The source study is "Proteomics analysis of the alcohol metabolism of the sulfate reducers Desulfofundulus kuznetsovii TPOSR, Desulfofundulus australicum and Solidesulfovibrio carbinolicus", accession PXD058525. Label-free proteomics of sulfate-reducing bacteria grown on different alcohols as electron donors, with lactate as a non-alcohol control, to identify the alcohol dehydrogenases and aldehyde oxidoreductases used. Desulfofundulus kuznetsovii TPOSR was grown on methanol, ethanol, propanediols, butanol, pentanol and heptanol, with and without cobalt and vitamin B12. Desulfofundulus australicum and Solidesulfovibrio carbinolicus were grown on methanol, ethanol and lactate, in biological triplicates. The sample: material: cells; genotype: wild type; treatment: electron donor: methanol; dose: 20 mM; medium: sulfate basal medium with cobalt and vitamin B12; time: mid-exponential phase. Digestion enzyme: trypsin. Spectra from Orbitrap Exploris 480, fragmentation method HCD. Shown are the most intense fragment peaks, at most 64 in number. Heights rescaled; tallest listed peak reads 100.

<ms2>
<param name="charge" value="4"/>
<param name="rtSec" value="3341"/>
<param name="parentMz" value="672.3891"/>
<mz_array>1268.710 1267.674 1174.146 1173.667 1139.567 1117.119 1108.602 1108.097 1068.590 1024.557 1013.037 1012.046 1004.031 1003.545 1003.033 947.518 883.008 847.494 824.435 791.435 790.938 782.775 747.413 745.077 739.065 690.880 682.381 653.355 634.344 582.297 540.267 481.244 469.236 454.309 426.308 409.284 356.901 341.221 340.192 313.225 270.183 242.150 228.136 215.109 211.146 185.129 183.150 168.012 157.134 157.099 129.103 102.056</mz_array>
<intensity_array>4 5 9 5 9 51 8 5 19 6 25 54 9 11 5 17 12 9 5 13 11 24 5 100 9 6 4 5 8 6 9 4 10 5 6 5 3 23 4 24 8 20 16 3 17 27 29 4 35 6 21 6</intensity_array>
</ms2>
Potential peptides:
  LAGVLPIEEAISLLKDSINKTYGNK	0.99
PTMs: none | Chemical formula: C121H204N30O38 | Monoisotopic mass: 2685.4953 Da | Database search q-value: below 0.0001 | From protein: Pyruvate:ferredoxin oxidoreductase (nifJ, A0A4P6HK05) | Neutral mass: 2685.527 Da | Residues the ladder does not order: L1-A2, S17-I18, N19-K20, Y22-K25
Fragment matches:
102.056: E immonium
129.103: y1-H2O
157.099: internal GV
157.134: a2
183.150: internal LP-CO
185.129: b2
211.146: internal LP
228.136: internal IN
242.150: b3
270.183: internal GVL
313.225: a4
340.192: internal PIE
341.221: b4
426.308: a5
454.309: b5
469.236: internal PIEE
481.244: y4
540.267: internal PIEEA
582.297: y5
634.344: y11++
653.355: internal PIEEAI
682.381: y12-NH3++
690.880: y12++
745.077: y20+++
747.413: y13++
782.775: y21+++
790.938: y14++
791.435: y14++ iso1
824.435: y7
847.494: y15++
883.008: y16++
947.518: y17++
1003.033: y18-H2O++
1003.545: y18-NH3++
1012.046: y18++
1024.557: y9
1068.590: y19++
1108.097: y20-H2O++
1108.602: y20-NH3++
1117.119: y20++
1139.567: y10
1173.667: y21++
1267.674: y11